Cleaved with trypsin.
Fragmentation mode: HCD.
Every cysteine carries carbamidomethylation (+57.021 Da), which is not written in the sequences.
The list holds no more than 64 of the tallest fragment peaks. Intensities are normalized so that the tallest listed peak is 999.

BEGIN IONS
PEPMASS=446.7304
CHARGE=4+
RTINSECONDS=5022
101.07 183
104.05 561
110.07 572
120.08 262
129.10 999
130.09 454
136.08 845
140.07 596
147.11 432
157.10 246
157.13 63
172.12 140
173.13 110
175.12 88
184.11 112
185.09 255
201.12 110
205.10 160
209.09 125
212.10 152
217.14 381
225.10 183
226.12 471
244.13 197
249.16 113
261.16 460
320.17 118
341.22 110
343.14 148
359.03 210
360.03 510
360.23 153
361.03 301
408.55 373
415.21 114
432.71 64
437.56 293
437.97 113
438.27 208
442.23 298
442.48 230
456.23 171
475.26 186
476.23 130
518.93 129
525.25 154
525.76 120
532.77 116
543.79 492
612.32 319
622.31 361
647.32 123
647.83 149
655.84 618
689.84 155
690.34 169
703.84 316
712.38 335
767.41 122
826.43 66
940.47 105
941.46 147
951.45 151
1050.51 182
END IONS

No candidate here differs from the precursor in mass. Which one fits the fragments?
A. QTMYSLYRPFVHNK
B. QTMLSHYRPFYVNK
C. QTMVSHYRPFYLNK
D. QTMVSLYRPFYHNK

Candidate B: QTMLSHYRPFYVNK. Matching b and y ions: 5 for A, 12 for B, 6 for C and 7 for D.

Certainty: confident
Peak identities:
- 101.07: a1
- 104.05: immonium M
- 110.07: immonium H
- 120.08: immonium F
- 129.10: y1-H2O
- 130.09: y1-NH3
- 136.08: immonium Y
- 147.11: y1
- 173.13: int LS-CO
- 201.12: int LS
- 212.10: b2-H2O
- 225.10: int SH
- 244.13: y2-NH3
- 261.16: y2
- 320.17: int YR
- 343.14: b3-H2O
- 360.23: y3
- 408.55: y9 3+
- 437.56: y10 3+
- 442.23: precursor-H2O 4+
- 442.48: precursor-H2O 4+ M+1
- 456.23: b4-H2O
- 475.26: y11 3+
- 518.93: y12 3+
- 543.79: y8 2+
- 612.32: y9 2+
- 622.31: b10-H2O 2+
- 647.32: y10-NH3 2+
- 647.83: y10-NH3 2+ M+1
- 655.84: y10 2+
- 703.84: b11-H2O 2+
- 712.38: y11 2+
- 767.41: y6